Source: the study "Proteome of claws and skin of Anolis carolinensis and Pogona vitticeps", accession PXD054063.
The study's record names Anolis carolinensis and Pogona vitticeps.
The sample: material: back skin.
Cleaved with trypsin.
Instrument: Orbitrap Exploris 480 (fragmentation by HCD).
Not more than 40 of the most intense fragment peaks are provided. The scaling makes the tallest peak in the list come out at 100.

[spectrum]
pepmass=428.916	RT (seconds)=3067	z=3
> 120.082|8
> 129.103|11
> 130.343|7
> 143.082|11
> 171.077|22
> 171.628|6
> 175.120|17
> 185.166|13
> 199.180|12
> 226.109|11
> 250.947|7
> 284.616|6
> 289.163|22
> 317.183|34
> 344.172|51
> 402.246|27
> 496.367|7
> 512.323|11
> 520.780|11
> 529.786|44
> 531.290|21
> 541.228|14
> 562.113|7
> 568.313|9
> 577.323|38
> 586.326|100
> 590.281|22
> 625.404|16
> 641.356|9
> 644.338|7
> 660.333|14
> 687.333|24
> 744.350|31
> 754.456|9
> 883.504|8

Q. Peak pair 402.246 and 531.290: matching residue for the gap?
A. gap=129.044; residue=glutamate (E); residue mass=129.043

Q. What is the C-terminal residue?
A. R = arginine.

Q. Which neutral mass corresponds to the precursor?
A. 1283.726 Da, from (m/z − 1.00728) × 3.

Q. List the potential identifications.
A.
#1 LLRLEEELNR	0.99

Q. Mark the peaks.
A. y1 at 175.120; a2 at 199.180; y2 at 289.163; y3 at 402.246; b4 at 496.367; internal LRLE at 512.323; y8-H2O 2+ at 520.780; y8 2+ at 529.786; y4 at 531.290; y9-H2O 2+ at 577.323; y9 2+ at 586.326; b5 at 625.404; y5 at 660.333; b6 at 754.456; b7 at 883.504

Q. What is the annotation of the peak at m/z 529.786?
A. m/z 529.786 represents y8 2+, namely the last 8 residues (RLEEELNR), charge 2+.

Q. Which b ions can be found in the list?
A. b4, b5, b6 and b7.

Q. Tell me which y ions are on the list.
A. y1, y2, y3, y4, y5, y8 and y9.